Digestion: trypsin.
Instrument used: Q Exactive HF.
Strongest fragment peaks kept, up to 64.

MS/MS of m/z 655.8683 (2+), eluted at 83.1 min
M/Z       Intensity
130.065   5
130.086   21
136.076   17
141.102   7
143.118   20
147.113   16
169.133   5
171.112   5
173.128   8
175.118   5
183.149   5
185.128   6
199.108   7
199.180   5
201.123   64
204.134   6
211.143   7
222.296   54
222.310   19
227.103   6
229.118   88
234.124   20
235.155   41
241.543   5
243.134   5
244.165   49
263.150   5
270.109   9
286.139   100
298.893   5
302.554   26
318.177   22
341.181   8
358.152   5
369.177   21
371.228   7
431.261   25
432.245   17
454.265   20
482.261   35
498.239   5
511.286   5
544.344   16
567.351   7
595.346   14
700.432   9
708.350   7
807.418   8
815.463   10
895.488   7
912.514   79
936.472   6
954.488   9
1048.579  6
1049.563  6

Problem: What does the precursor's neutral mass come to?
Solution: 1309.722 Da. Working: subtract the proton mass 1.00728 from the m/z, then multiply by 2.

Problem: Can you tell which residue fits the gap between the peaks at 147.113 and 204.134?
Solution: That is a gap of 57.021, so it matches glycine (G) (residue mass 57.021).

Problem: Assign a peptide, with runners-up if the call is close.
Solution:
1) DLGIPDGVLINGK, probability 99%

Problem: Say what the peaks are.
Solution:
  130.086 y1-NH3
  143.118 internal LG-CO
  147.113 y1
  171.112 internal LG
  183.149 internal IP-CO
  201.123 a2
  204.134 y2
  211.143 internal IP
  229.118 b2
  270.109 internal PDG
  286.139 b3
  318.177 y3
  369.177 internal PDGV
  431.261 y4
  482.261 internal PDGVL
  544.344 y5
  595.346 internal PDGVLI
  700.432 y7
  815.463 y8
  895.488 y9-NH3
  912.514 y9

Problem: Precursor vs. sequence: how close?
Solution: The error is -1.6 ppm, given a calculated m/z of 655.8694.

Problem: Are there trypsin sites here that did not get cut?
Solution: No.